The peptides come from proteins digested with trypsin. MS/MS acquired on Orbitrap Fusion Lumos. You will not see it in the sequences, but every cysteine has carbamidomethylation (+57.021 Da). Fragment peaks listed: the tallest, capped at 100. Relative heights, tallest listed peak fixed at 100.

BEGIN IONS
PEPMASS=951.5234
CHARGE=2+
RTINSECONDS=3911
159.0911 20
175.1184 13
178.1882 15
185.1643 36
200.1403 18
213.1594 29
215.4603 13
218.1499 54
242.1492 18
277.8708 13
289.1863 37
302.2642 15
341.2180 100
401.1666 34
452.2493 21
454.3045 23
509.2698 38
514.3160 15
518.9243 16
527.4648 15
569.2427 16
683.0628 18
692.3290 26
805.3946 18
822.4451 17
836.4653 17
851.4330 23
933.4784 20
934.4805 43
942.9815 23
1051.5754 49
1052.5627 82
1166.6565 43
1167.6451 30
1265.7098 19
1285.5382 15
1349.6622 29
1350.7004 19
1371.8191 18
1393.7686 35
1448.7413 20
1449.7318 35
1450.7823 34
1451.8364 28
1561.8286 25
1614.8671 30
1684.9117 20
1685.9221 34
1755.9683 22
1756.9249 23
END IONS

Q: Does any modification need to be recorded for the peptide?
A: No, there is none to report.

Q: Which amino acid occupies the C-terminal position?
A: Lysine, written K.

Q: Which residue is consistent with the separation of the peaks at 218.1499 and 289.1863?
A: A difference of 71.0364 is observed; it matches alanine (A), residue mass 71.0371.

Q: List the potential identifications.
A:
  VIQIVINRDDVQGYAAK [99%]

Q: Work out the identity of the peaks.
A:
  185.1643 a2+
  200.1403 y2-H2O+
  213.1594 b2+
  218.1499 y2+
  242.1492 internal-IQ
  289.1863 y3+
  341.2180 b3+
  452.2493 y4+
  454.3045 b4+
  509.2698 y5+
  851.4330 y8+
  1166.6565 b10+
  1265.7098 b11+
  1349.6622 y12+
  1393.7686 b12+
  1448.7413 y13+
  1450.7823 b13+
  1561.8286 y14+
  1684.9117 b15+
  1685.9221 b15+ 13C
  1755.9683 b16+

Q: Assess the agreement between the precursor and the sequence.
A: Theoretical m/z = 951.5258, thus error = -2.5 ppm.

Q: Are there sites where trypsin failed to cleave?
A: 1 missed: after R8.

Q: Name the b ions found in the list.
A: b2, b3, b4, b10, b11, b12, b13, b15 and b16.

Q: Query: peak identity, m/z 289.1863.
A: The peak at m/z 289.1863 belongs to y3+, i.e. the last 3 residues (AAK), charge 1+.